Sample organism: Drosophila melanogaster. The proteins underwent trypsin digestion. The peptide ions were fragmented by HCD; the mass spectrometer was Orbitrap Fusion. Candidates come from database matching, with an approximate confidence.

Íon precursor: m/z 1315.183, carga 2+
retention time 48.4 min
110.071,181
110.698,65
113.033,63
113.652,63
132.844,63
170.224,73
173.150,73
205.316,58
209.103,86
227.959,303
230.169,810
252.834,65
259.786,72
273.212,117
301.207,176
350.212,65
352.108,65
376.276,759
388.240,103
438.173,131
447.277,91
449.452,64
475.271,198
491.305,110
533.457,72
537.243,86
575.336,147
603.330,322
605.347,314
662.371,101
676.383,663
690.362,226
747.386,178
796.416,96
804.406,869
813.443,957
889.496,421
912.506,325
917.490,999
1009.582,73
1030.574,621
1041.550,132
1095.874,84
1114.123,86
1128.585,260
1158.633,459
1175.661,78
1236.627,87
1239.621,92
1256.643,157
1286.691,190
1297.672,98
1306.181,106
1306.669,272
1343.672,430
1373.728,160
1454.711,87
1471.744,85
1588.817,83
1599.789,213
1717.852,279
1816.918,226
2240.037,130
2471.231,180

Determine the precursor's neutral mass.
From (m/z − 1.00728) × 2 we get 2628.351 Da.

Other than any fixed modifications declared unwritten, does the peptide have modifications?
Yes, the peptide is modified: a TMT 6/10/11-plex tag on the N-terminus and a TMT 6/10/11-plex tag on K21.

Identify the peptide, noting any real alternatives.
(+229.16)-ASSQSGGIIQQSQSEVHANDK(+229.16) - 99%

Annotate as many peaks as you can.
110.07 H immonium; 209.10 HA internal; 230.17 cleaved tag; 273.21 a1; 301.21 b1; 376.28 y1; 388.24 b2; 438.17 HAND internal; 447.28 a3; 475.27 b3; 491.31 y2; 575.34 a4; 603.33 b4; 605.35 y3; 662.37 a5; 676.38 y4; 690.36 b5; 747.39 b6; 796.42 y5-NH3; 804.41 b7; 813.44 y5; 889.50 a8; 912.51 y6; 917.49 b8; 1030.57 b9; 1041.55 y7; 1128.59 y8; 1158.63 b10; 1239.62 y9-NH3; 1256.64 y9; 1286.69 b11; 1306.18 parent-H2O(2+); 1306.67 parent-NH3(2+); 1343.67 y10; 1373.73 b12; 1454.71 y11-NH3; 1471.74 y11; 1588.82 b14; 1599.79 y12; 1717.85 b15; 1816.92 b16

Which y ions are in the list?
y1, y2, y3, y4, y5, y6, y7, y8, y9, y10, y11 and y12.

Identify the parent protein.
Pericardine (prc, Q9U617), residues 1352 to 1372.

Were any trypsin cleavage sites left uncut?
Missed cleavages: none.

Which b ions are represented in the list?
b1, b2, b3, b4, b5, b6, b7, b8, b9, b10, b11, b12, b14, b15 and b16.